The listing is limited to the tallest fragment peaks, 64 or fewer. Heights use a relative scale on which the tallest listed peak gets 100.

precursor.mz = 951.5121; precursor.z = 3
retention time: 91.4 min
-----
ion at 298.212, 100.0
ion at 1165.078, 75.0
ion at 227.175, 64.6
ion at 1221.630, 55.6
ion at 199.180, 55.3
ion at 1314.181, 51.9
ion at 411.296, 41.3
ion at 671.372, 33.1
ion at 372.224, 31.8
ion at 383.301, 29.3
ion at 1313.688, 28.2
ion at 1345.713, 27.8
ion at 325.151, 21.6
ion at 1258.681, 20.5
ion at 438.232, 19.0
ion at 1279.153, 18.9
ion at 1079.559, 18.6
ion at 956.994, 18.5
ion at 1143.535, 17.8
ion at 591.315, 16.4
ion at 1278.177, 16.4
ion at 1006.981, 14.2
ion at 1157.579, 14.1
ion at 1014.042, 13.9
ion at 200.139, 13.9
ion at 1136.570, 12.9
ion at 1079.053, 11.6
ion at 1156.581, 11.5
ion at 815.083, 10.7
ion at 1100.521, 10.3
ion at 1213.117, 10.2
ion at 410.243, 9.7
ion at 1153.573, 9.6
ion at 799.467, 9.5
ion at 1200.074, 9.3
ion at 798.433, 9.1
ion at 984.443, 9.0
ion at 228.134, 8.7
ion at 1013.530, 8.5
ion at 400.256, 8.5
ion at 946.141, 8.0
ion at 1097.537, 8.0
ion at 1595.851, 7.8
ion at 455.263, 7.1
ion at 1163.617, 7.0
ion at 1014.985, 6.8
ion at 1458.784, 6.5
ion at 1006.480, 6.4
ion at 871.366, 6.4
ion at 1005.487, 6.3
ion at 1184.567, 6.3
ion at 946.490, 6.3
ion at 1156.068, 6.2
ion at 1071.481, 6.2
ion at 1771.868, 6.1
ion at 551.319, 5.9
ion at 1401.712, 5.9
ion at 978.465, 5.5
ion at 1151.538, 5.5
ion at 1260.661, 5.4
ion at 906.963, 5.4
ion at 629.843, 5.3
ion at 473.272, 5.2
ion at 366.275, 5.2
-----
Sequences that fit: {"ILAILGDMITTDHISPAGSFKPTTPAGK": 0.99}
Calculated mass: 2851.5154 Da
Error: -0.3 ppm
Bonds covered: 16 of 27
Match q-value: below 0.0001
Taxon: Paracoccus denitrificans
Observed mass: 2851.514 Da
Order taken from the database: T10-D12, P16-F20, P22-T23, P25-K28
Marked peaks: 199.180 [a2]; 227.175 [b2]; 228.134 [y5-H2O++]; 298.212 [b3]; 372.224 [y4]; 383.301 [a4]; 411.296 [b4]; 455.263 [y5-H2O]; 473.272 [y5]; 629.843 [y13++]; 671.372 [y7]; 798.433 [y16++]; 799.467 [y8]; 956.994 [y19++]; 1013.530 [y20++]; 1079.053 [y21++]; 1079.559 [y21++ isotope]; 1136.570 [y22++]; 1156.068 [y23-H2O++]; 1165.078 [y23++]; 1213.117 [y24-NH3++]; 1221.630 [y24++]; 1258.681 [y13]; 1313.688 [y26++]; 1314.181 [y26++ isotope]; 1345.713 [y14]; 1458.784 [y15]; 1595.851 [y16]

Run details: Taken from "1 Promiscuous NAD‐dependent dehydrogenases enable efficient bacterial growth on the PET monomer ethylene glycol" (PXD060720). Derived from Paracoccus denitrificans SD1. Digestion was done with trypsin. The measurements used Orbitrap Exploris 480 as the mass spectrometer and HCD for fragmentation.